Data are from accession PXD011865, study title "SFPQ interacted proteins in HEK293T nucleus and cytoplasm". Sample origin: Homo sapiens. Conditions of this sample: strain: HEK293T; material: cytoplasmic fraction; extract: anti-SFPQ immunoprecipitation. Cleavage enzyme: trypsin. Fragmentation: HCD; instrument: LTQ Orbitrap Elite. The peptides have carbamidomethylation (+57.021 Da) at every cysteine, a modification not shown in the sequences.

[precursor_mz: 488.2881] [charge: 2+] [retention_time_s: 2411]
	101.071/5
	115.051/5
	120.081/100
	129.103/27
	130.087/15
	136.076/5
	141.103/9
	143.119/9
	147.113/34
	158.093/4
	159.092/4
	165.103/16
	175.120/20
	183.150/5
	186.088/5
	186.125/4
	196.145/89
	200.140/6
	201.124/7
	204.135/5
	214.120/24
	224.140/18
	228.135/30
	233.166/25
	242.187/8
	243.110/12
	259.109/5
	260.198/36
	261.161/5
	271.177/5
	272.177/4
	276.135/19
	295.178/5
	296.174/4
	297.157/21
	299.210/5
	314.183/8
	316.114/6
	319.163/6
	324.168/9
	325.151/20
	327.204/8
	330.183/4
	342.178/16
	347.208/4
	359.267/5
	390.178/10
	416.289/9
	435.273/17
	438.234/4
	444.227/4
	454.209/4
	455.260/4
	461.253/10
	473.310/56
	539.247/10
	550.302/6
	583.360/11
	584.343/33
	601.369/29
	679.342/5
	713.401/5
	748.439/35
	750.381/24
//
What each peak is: y1 at 147.113 | y2 at 260.198 | y3 at 359.267 | y4 at 416.289 | y5 at 473.310 | y6 at 601.369 | y7 at 748.439 | b2 at 115.051 | b3 at 228.135 | y1-H2O at 129.103 | y1-NH3 at 130.087 | y2-H2O at 242.187 | y6-NH3 at 584.343 | a3 at 200.140 | internal QG-CO at 158.093 | internal QG at 186.088 | internal GGV at 214.120 | internal LF-CO at 233.166 | internal QGG at 243.110 | internal LF at 261.161 | internal FQ at 276.135 | internal GGVL at 327.204 | internal QGGV at 342.178 | internal FQGG at 390.178 | immonium Q at 101.071 | immonium F at 120.081
Candidate peptides: {"GGLFQGGVLK": "99%"}
PTMs: none
Molecular formula: C45H74N12O12
Calculated monoisotopic mass: 974.5549 Da
Mass error: +6.9 ppm
Intensity explained: 58%
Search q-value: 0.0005
Protein match: WAS/WASL-interacting protein family member 2 (WIPF2, Q8TF74)
Position in protein: 85-94
Organism: Homo sapiens
Precursor neutral mass: 974.562 Da
Stretches of unproven order: none